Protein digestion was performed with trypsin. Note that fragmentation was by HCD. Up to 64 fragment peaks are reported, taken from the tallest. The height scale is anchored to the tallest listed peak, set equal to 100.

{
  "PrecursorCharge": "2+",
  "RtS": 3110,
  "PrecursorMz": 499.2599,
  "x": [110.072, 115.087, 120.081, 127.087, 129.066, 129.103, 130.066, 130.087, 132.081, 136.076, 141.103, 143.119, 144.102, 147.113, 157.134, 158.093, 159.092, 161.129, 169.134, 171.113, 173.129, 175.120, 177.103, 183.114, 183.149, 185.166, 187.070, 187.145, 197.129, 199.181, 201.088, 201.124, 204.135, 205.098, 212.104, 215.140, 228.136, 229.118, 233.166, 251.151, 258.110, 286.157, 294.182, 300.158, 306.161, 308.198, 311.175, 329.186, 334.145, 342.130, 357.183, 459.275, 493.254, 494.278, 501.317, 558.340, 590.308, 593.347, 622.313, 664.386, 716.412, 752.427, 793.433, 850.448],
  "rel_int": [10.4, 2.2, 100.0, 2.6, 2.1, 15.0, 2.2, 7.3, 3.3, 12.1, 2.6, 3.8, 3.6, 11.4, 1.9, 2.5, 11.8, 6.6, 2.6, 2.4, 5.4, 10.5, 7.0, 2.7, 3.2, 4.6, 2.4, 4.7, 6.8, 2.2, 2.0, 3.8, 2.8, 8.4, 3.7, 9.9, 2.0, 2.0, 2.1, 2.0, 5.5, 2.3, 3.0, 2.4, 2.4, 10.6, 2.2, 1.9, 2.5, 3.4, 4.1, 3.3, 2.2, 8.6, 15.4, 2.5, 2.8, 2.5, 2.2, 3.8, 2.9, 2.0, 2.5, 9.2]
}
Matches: {"FGEAIWFK": "99%"}
Mods: none; Precursor mass error: -1.7 ppm; Matched intensity: 49%; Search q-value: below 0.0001; Measured neutral mass: 996.505 Da
Fragment matches:
120.081  Imm-F
129.103  y1-H2O
130.087  y1-NH3
147.113  y1
159.092  Imm-W
177.103  a2
187.070  int GE
201.088  int EA
205.098  b2
258.110  int GEA
294.182  y2
334.145  b3
593.347  y4
664.386  y5
793.433  y6
850.448  y7